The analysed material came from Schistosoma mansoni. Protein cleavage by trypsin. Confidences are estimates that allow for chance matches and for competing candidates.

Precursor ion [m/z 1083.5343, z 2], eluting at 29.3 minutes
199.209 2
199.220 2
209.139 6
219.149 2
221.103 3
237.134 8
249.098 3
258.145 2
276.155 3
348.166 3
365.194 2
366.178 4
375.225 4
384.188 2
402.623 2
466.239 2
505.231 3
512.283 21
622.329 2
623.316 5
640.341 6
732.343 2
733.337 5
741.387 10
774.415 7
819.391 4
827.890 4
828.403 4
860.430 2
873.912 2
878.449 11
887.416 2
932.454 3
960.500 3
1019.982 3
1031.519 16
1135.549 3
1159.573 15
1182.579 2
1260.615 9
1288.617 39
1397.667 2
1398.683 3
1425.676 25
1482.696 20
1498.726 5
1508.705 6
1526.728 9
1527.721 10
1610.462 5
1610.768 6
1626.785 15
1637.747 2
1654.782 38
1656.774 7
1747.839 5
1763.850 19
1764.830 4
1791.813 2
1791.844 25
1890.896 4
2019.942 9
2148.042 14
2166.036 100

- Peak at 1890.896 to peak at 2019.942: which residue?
  Subtraction gives 129.046, which matches the residue mass of glutamate (E) (129.043).

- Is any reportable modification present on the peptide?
  None.

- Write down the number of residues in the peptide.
  Peptide length = 17 residues.

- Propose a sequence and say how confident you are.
  VFEEIRQEQEHTQHVEK (confidence 0.99)

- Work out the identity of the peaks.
  y2+ +EK = 276.155, y3+ +V = 375.225, y4+ +H = 512.283, y5+ +Q = 640.341, y6+ +T = 741.387, y7+ +H = 878.449, y9+ +QE = 1135.549, b4+ = 505.231, b6+ +IR = 774.415, b8+ +QE = 1031.519, b9+ +Q = 1159.573, b10+ +E = 1288.617, b11+ +H = 1425.676, b12+ +T = 1526.728, b13+ +Q = 1654.782, b13++ = 827.890, b14+ +H = 1791.844, b15+ +V = 1890.896, b16+ +E = 2019.942, y2-H2O+ = 258.145, y5-H2O+ = 622.329, y5-NH3+ = 623.316, y7-H2O+ = 860.430, b12-H2O+ = 1508.705, b13-NH3+ = 1637.747, b14-H2O++ = 887.416, a2+ = 219.149, a10+ = 1260.615, a12+ = 1498.726, a13+ = 1626.785, a14+ = 1763.850, internal HV-CO = 209.139, internal HV = 237.134, internal HVE-H2O = 348.166, internal QHV = 365.194, internal HVE = 366.178, internal TQHV = 466.239, b12+ M+1 = 1527.721

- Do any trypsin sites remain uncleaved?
  Yes, 1; the enzyme did not cut after R6.

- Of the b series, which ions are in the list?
  b4, b6, b8, b9, b10, b11, b12, b13, b14, b15 and b16.

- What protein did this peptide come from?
  Paramyosin (A0A3Q0KIP4), residues 1751 to 1767 (shared; other genes: 2).